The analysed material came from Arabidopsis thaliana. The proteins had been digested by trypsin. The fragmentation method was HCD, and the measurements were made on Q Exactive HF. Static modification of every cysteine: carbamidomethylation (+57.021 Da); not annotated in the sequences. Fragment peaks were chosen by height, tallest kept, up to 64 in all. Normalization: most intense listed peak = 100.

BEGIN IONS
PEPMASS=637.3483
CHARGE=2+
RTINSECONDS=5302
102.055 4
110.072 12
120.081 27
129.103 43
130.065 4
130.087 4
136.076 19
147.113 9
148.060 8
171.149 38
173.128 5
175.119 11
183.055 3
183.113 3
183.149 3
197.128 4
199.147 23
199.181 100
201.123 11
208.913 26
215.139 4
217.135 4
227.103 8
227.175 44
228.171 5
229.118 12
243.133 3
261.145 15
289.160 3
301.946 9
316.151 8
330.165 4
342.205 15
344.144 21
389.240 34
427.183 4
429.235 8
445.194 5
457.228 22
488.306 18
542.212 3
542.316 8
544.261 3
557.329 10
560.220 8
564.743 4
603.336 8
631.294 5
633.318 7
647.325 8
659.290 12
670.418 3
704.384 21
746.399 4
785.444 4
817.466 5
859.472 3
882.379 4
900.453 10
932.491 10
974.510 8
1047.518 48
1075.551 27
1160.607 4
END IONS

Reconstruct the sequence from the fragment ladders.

Given a precursor m/z of 637.3483 and a charge of 2+, the neutral mass equals 1272.682 Da.

We read the y series from the C-terminus, starting from water plus a proton (19.018):
y1 148.060: +129.042 = E
y2 261.145: +113.085 = L/I
y3 389.240: +128.095 = K
y4 488.306: +99.066 = V
y5 603.336: +115.030 = D
y6 704.384: +101.048 = T
y7 817.466: +113.082 = L/I
y8 932.491: +115.025 = D
y9 1047.518: +115.027 = D
y10 1160.607: +113.089 = L/I
Gap between the last y ion and the whole peptide (MH+): 113.08 = L/I

Series: b; read from: N-terminus; start: a proton (1.007):
b2 227.175: +226.168 = maybe L/I + L/I
b3 342.205: +115.030 = D
b4 457.228: +115.023 = D

LLDDLTDVKIE is the matched peptide, and its calculated mass is 1272.681 Da. Telling L from I takes more than these masses.

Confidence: firm, 99%
Fragment assignments: 199.181: a2 | 1047.518: y9 | 227.175: b2 | 389.240: y3 | 457.228: b4 | 704.384: y6 | 344.144: int. LDD | 488.306: y4 | 342.205: b3 | 261.145: y2 | 229.118: int. LD | 201.123: int. LD-CO | 932.491: y8 | 316.151: int. TDV | 603.336: y5 | 148.060: y1 | 429.235: a4 | 817.466: y7 | 228.171: int. VK | 445.194: int. DDLT | 1160.607: y10 | 102.055: immonium E | 330.165: int. DLT | 215.139: int. LT | 197.128: int. LT-H2O | 243.133: y2-H2O